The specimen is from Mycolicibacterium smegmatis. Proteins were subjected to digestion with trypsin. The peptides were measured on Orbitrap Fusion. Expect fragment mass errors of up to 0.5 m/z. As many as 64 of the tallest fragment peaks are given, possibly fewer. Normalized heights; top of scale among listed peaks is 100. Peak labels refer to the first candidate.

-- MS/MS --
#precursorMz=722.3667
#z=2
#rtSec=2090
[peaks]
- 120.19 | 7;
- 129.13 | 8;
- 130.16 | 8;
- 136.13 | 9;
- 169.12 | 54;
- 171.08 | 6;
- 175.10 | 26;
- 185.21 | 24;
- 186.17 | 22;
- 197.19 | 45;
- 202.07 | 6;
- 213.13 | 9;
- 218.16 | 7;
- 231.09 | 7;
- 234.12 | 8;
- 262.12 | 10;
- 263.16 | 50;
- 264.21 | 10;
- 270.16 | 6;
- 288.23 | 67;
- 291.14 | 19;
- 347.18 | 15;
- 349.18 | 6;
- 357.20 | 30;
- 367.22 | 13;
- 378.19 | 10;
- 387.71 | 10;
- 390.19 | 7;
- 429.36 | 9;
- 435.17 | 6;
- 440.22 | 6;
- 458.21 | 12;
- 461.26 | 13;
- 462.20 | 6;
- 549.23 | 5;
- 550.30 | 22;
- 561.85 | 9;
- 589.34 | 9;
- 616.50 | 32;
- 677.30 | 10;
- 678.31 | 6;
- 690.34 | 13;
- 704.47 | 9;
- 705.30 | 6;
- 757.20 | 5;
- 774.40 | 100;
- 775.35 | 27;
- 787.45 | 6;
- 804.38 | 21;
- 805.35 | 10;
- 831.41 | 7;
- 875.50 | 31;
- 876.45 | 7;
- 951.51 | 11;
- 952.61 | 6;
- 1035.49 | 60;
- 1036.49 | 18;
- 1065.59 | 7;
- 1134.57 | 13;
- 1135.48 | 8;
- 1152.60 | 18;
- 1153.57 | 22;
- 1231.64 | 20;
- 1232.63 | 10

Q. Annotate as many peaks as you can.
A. y1 at 175.10, y3 at 347.18, y5 at 549.23, y7 at 677.30, y8 at 774.40, y8++ at 387.71, y9 at 875.50, y10 at 1035.49, y11 at 1134.57, y12 at 1231.64, y12++ at 616.50, b2 at 213.13, y9-H2O++ at 429.36, a2 at 185.21, y8 13C at 775.35, y9 13C at 876.45, y10 13C at 1036.49, y11 13C at 1135.48, y12 13C at 1232.63

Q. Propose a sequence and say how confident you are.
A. IVPVC(cam)TPGASDTAR, near certain